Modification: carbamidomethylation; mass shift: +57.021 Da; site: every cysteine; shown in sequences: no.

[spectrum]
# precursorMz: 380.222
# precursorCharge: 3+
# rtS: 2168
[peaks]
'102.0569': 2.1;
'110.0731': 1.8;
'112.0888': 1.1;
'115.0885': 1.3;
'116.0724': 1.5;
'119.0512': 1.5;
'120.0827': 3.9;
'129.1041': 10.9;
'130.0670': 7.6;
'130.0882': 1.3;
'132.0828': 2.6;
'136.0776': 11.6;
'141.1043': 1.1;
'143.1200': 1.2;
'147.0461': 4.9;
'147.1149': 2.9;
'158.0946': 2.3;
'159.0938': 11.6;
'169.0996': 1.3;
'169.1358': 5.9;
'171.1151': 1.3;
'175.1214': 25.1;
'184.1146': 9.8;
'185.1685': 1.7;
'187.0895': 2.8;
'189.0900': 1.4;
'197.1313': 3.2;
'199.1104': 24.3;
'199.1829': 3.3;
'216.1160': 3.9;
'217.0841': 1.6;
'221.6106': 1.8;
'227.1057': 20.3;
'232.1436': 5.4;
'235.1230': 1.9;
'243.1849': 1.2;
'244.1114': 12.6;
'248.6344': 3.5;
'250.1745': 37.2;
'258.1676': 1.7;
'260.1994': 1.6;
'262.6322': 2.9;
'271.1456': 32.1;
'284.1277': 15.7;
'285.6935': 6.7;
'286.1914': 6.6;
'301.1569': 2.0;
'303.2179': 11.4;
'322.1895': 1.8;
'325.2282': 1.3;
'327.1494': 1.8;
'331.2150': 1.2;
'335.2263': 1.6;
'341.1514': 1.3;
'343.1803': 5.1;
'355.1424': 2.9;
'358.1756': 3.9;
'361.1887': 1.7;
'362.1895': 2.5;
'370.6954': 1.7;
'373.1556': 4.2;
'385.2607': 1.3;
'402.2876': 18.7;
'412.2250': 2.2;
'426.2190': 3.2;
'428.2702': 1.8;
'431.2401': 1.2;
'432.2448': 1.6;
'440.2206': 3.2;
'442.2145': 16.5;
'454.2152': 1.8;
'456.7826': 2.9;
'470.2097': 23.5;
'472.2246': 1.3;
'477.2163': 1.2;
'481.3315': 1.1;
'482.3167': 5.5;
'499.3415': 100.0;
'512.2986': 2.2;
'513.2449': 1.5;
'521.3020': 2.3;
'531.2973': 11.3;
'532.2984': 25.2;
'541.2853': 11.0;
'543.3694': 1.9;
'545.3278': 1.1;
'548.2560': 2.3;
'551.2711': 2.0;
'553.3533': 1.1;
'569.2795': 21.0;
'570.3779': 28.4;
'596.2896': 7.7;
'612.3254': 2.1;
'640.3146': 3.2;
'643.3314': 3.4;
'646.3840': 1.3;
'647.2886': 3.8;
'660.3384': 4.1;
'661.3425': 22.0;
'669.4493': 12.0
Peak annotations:
  499.3415 y4
  250.1745 y4^2
  570.3779 y5
  175.1214 y1
  199.1104 a2
  470.2097 b4
  569.2795 b5
  227.1057 b2
  402.2876 y3
  442.2145 a4
  284.1277 b3
  244.1114 internal GW
  669.4493 y6
  159.0938 imm W
  303.2179 y2
  541.2853 a5
  285.6935 y5^2
  286.1914 y2-NH3
  169.1358 internal PV-CO
  482.3167 y4-NH3
  343.1803 internal GWV
  373.1556 internal EGW
  216.1160 internal GW-CO
  197.1313 internal PV
  640.3146 b6
  355.1424 internal EGW-H2O
  456.7826 y8^2
  521.3020 y9^2
  158.0946 y1-NH3
  512.2986 y9-H2O^2
  102.0569 imm E
  612.3254 a6
  551.2711 b5-H2O
  428.2702 y7^2
  335.2263 y6^2
  171.1151 internal VA
  472.2246 internal EGWV
  325.2282 internal PVK
  385.2607 y3-NH3
  169.0996 internal AP
  143.1200 internal VA-CO
  481.3315 y4-H2O
  112.0888 imm R-NH3
  141.1043 internal AP-CO
  553.3533 y5-NH3
ID: PEGWVAPVKR
Assignment confidence: 99%
Molecular formula: C53H83N15O13
Share of listed intensity explained: 66%
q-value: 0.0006
Peptide ends: one end was not made by the enzyme

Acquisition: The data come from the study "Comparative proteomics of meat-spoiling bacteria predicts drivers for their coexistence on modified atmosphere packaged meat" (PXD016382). Experimental condition: material: bacterial cells; medium: meat simulation medium; time: exponential growth phase. The protease used was trypsin. The spectra come from Q Exactive HF-X, and fragmentation was by HCD.